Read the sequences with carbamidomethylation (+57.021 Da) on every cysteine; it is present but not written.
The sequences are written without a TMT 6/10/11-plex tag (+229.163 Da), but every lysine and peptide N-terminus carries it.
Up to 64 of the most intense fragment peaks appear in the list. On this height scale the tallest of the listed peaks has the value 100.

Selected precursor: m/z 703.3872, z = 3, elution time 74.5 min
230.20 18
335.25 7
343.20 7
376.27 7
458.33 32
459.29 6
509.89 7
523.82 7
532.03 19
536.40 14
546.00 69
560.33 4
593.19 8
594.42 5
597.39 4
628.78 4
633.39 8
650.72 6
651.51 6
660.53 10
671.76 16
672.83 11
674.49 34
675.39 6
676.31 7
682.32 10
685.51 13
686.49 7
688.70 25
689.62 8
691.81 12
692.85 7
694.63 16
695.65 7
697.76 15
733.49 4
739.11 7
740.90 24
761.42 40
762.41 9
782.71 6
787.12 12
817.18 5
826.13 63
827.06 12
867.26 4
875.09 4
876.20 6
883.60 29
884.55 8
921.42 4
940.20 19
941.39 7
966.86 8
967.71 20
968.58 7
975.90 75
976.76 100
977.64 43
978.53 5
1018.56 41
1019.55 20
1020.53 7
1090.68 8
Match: IDSSTKPCPQCK
Match confidence: 0.99
Competing matches: none found
Modifications: only the fixed ones; Precursor error: +1.1 ppm; Bond coverage: 10 of 11; Protein: E3 ubiquitin-protein ligase RNF217 (RNF217, Q8TC41); Protein positions: 339-350; Species: Homo sapiens; Precursor neutral mass: 2107.140 Da; Residues the ladder does not order: P9-Q10
Peak assignments:
- 546.00: b6(2+)
- 826.13: y10(2+)
- 1018.56: y6
- 761.42: y4
- 674.49: b8(2+)
- 458.33: b2
- 883.60: y11(2+)
- 688.70: y7(2+)
- 1019.55: y6 isotope
- 697.76: p-H2O(3+)
- 536.40: y2
- 787.12: b10(2+)
- 762.41: y4 isotope
- 1090.68: b6
- 376.27: y1
- 343.20: b1
- 509.89: y6(2+)
- 739.11: y8(2+)
- 782.71: y9(2+)
- 459.29: b2 isotope
- 921.42: y5
- 733.49: b5
- 867.26: b11(2+)

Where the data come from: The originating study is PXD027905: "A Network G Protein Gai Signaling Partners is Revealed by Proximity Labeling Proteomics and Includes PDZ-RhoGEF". The biological source of the sample is Homo sapiens. Proteins were cut into peptides with trypsin. The instrument in this experiment was Orbitrap Fusion; ions were fragmented by CID. Fragment masses are of low resolution, good to about 0.5 m/z.